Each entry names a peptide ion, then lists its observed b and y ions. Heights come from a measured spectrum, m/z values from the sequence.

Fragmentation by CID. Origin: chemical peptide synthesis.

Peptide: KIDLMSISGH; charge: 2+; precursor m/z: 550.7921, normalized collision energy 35
156.077(70) <y1>
213.098(80) <y2>
242.186(70) <b2>
300.130(250) <y3>
301.173(30) <b5++>
357.213(160) <b3>
372.689(20) <y7++>
413.214(120) <y4>
430.203(70) <y8++>
444.747(20) <b8++>
470.297(120) <b4>
473.257(20) <b9++>
486.745(70) <y9++>
500.246(500) <y5>
601.338(230) <b5>
631.287(470) <y6>
688.370(80) <b6>
744.371(380) <y7>
801.454(170) <b7>
859.398(999) <y8>
888.486(100) <b8>
945.507(260) <b9>
972.482(619) <y9>

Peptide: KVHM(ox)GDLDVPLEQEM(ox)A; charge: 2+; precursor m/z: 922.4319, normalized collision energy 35
365.230(10) <b3>
366.133(20) <y3>
494.192(40) <y4>
512.265(10) <b4>
623.234(20) <y5>
675.840(10) <b12++>
684.313(60) <b6>
739.869(40) <b13++>
797.397(50) <b7>
804.390(180) <b14++>
833.371(999) <y7>
858.384(100) <y15++>
877.908(280) <b15++>
912.424(110) <b8>
932.439(100) <y8>
1011.493(919) <b9>
1047.466(20) <y9>
1108.546(10) <b10>
1160.550(50) <y10>
1221.630(110) <b11>
1332.599(20) <y12>
1350.672(130) <b12>
1478.731(60) <b13>
1479.634(50) <y13>
1607.773(20) <b14>
1616.693(20) <y14>

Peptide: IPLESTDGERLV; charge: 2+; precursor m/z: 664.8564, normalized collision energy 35
211.144(60) <b2>
324.228(30) <b3>
387.271(50) <y3>
453.271(80) <b4>
516.314(20) <y4>
540.303(30) <b5>
549.775(150) <b10++>
559.788(20) <y10++>
573.336(200) <y5>
606.317(190) <b11++>
608.314(999) <y11++>
641.350(10) <b6>
688.362(90) <y6>
756.377(90) <b7>
789.410(100) <y7>
876.442(290) <y8>
942.441(20) <b9>
1005.485(220) <y9>
1098.543(20) <b10>
1118.569(170) <y10>
1215.622(50) <y11>

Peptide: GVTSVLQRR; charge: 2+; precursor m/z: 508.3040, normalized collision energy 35
157.097(140) <b2>
175.119(639) <y1>
258.145(200) <b3>
286.685(80) <y4++>
331.220(80) <y2>
336.219(120) <y5++>
345.177(60) <b4>
379.735(380) <y6++>
421.248(80) <b8++>
430.259(759) <y7++>
444.245(120) <b5>
459.279(180) <y3>
479.793(100) <y8++>
557.329(100) <b6>
572.363(280) <y4>
671.431(80) <y5>
685.388(80) <b7>
758.463(100) <y6>
841.489(999) <b8>
859.511(759) <y7>

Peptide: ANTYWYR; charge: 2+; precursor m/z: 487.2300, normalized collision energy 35
175.119(120) <y1>
186.087(400) <b2>
287.135(380) <b3>
338.182(300) <y2>
394.690(80) <y5++>
450.198(250) <b4>
451.711(120) <y6++>
524.262(869) <y3>
636.278(90) <b5>
687.325(819) <y4>
788.373(999) <y5>
799.341(90) <b6>
902.416(20) <y6>

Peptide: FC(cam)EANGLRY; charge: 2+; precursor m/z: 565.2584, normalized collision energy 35
182.081(20) <y1>
308.106(440) <b2>
338.182(240) <y2>
347.188(10) <y6++>
437.149(180) <b3>
451.266(80) <y3>
474.721(509) <b8++>
491.724(220) <y8++>
508.288(380) <y4>
622.229(370) <b5>
679.250(20) <b6>
693.368(460) <y6>
792.334(40) <b7>
822.410(999) <y7>
948.436(30) <b8>
982.441(40) <y8>

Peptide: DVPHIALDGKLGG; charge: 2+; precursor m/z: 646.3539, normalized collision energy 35
246.145(10) <y3>
365.708(10) <y8++>
431.261(80) <y5>
449.214(30) <b4>
459.738(20) <b9++>
490.780(70) <y10++>
523.785(10) <b10++>
539.306(999) <y11++>
546.288(50) <y6>
562.298(100) <b5>
580.327(120) <b11++>
588.840(180) <y12++>
608.838(60) <b12++>
633.336(40) <b6>
659.372(40) <y7>
730.409(170) <y8>
746.420(40) <b7>
843.493(90) <y9>
861.446(70) <b8>
918.468(20) <b9>
980.552(30) <y10>
1046.563(60) <b10>
1077.605(50) <y11>

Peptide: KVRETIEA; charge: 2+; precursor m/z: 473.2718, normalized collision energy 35
219.098(50) <y2>
228.171(40) <b2>
307.685(10) <b5++>
332.182(10) <y3>
364.227(140) <b6++>
384.272(30) <b3>
428.748(999) <b7++>
513.314(30) <b4>
614.362(20) <b5>
718.373(90) <y6>
727.446(270) <b6>
817.441(80) <y7>
856.489(30) <b7>

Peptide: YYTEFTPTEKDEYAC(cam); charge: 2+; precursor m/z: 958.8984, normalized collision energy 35
327.134(20) <b2>
413.149(50) <y3>
428.182(50) <b3>
542.192(20) <y4>
557.224(60) <b4>
607.256(40) <y10++>
657.218(30) <y5>
688.306(20) <b11++>
704.293(80) <b5>
752.828(110) <b12++>
785.313(140) <y6>
795.835(130) <y13++>
805.340(280) <b6>
834.359(160) <b13++>
869.878(559) <b14++>
877.367(40) <y14++>
902.393(40) <b7>
914.356(90) <y7>
1003.441(10) <b8>
1015.404(20) <y8>
1112.456(999) <y9>
1132.483(70) <b9>
1213.504(430) <y10>
1260.578(40) <b10>
1360.573(120) <y11>
1375.605(50) <b11>
1489.615(30) <y12>
1504.648(160) <b12>
1590.663(30) <y13>
1667.711(320) <b13>
1738.748(290) <b14>

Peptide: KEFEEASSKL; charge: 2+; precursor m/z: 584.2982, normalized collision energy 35
258.145(90) <b2>
260.197(170) <y2>
347.229(120) <y3>
405.213(120) <b3>
434.261(180) <y4>
455.729(10) <y8++>
505.298(340) <y5>
518.751(340) <b9++>
520.251(50) <y9++>
534.256(200) <b4>
634.341(310) <y6>
663.298(300) <b5>
734.336(440) <b6>
763.383(200) <y7>
821.368(460) <b7>
908.400(999) <b8>
910.452(859) <y8>
1036.495(260) <b9>
1039.494(959) <y9>

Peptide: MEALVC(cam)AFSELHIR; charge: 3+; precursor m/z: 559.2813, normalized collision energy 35
261.090(230) <b2>
288.203(31) <y2>
332.127(154) <b3>
425.262(46) <y3>
445.212(46) <b4>
451.248(31) <y7++>
486.767(46) <y8++>
538.346(46) <y4>
544.280(61) <b5>
566.782(108) <y9++>
616.316(292) <y10++>
667.389(31) <y5>
672.858(184) <y11++>
708.377(999) <y12++>
754.421(61) <y6>
772.898(692) <y13++>
775.348(31) <b7>
901.489(31) <y7>
972.526(15) <y8>